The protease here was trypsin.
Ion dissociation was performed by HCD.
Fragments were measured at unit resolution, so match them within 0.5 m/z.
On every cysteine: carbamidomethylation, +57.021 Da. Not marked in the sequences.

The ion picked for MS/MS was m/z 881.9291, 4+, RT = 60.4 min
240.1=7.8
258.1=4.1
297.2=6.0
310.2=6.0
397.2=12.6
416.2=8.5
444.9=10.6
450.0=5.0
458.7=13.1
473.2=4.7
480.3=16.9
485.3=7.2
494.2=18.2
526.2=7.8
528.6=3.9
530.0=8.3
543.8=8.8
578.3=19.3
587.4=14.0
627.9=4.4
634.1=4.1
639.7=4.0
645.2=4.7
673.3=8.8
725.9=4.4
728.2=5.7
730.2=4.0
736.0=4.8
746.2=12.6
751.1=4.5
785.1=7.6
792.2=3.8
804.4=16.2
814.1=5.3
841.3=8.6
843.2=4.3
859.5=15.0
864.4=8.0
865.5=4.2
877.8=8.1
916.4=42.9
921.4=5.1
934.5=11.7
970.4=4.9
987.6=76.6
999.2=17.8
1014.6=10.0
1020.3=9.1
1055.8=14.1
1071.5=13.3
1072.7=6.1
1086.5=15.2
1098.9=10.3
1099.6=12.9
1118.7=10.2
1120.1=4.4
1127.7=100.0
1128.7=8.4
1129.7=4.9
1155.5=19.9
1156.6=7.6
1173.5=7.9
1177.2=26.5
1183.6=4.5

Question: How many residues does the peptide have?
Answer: Number of residues: 32.

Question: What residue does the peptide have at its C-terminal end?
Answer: The residue is lysine (K).

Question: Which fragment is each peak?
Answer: 310.2 [y2], 397.2 [y3], 526.2 [y4], 673.3 [y5], 728.2 [b7-17], 736.0 [y12(2+)], 804.4 [y6], 841.3 [b8-17 or y22-18(3+)], 934.5 [y15(2+)], 999.2 [y16(2+)], 1014.6 [y8], 1055.8 [y17(2+)], 1071.5 [y9], 1072.7 [y9 isotope], 1098.9 [y18(2+)], 1118.7 [y30(3+) or y19-18(2+)], 1127.7 [y19(2+)], 1155.5 [b12-17], 1156.6 [b12-17 isotope], 1177.2 [y20(2+)]

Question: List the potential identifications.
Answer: NGYHGDTIGAVSVGSIELFHHVYGPLMFESYK [near certain, 99%]